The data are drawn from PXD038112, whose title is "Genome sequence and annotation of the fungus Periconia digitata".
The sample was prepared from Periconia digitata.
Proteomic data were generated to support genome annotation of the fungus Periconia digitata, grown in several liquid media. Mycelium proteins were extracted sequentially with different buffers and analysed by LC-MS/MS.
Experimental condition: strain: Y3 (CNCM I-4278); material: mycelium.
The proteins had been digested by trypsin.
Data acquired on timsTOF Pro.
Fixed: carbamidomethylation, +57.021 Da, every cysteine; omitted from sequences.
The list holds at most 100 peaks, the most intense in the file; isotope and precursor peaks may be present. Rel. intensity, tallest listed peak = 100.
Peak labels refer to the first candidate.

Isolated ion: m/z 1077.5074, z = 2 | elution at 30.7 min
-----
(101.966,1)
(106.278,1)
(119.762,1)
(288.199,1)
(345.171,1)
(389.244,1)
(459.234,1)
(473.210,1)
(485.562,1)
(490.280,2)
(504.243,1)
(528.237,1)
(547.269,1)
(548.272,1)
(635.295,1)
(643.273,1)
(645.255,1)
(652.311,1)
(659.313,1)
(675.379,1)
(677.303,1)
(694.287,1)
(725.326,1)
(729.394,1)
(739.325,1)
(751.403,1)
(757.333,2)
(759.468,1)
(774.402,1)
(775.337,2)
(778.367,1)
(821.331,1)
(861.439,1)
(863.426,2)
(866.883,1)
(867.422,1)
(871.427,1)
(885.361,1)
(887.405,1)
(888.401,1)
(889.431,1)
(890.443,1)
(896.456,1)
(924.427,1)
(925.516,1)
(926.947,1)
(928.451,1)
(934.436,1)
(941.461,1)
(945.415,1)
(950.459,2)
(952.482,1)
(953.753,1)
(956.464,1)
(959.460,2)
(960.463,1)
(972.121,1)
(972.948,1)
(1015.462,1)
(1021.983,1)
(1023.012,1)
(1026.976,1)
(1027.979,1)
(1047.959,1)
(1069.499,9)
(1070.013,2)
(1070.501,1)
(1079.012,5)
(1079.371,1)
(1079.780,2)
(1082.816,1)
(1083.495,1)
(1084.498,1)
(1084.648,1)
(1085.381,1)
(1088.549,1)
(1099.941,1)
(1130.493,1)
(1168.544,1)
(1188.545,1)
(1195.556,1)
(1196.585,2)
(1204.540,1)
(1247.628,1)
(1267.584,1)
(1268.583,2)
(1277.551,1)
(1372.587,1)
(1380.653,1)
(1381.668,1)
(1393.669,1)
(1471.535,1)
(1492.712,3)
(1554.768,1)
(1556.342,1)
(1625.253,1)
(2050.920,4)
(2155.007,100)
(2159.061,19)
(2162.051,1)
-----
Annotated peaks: 288.20 y2+ +LR, 389.24 y3+ +T, 863.43 y7+, 950.46 y8+ +S, 1195.56 y10+ +NM, 775.34 b7+, 959.46 b9+ +LA, 1204.54 b11+ +NM, 528.24 b5-NH3+, 757.33 b7-H2O+, 941.46 b9-H2O+, 960.46 b9+ iso1
Rank 1: LTQDSTELANMSNQMTTLR 60%; something unlisted 40%